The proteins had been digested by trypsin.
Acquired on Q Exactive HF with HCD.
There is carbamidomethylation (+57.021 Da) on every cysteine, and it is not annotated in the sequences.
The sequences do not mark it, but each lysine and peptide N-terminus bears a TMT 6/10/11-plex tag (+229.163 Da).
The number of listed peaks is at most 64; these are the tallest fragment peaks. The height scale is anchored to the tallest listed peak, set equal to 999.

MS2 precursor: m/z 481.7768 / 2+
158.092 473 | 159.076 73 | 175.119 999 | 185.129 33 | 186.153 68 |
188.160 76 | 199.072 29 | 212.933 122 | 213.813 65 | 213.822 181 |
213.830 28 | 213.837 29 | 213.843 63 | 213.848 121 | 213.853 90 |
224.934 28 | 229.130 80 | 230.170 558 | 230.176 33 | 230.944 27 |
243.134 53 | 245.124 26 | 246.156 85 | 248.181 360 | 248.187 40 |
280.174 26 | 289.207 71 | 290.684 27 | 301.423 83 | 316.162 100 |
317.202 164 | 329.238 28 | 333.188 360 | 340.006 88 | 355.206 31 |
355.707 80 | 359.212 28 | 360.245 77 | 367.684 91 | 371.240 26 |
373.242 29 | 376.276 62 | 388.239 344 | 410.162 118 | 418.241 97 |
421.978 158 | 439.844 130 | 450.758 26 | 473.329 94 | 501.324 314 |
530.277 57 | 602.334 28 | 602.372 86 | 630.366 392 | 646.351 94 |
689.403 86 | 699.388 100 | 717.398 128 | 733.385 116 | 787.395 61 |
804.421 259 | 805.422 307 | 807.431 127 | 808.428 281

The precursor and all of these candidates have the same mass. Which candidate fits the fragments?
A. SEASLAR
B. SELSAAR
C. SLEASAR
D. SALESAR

SALESAR, option D. Tally of matched b and y ions: 5 for A, 5 for B, 7 for C and 9 for D.

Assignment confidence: 0.85
Other candidates: SAIESAR (0.10)
Ions assigned under the best match: 175.119 y(1), 246.156 y(2), 333.188 y(3), 646.351 y(6), 317.202 b(1), 388.239 b(2), 501.324 b(3), 630.366 b(4), 717.398 b(5), 158.092 y(1)-NH3, 229.130 y(2)-NH3, 316.162 y(3)-NH3, 699.388 b(5)-H2O, 289.207 a(1), 360.245 a(2), 473.329 a(3), 602.372 a(4), 689.403 a(5), 159.076 int SA, 185.129 int AL, 243.134 int LE, 230.170 cleaved tag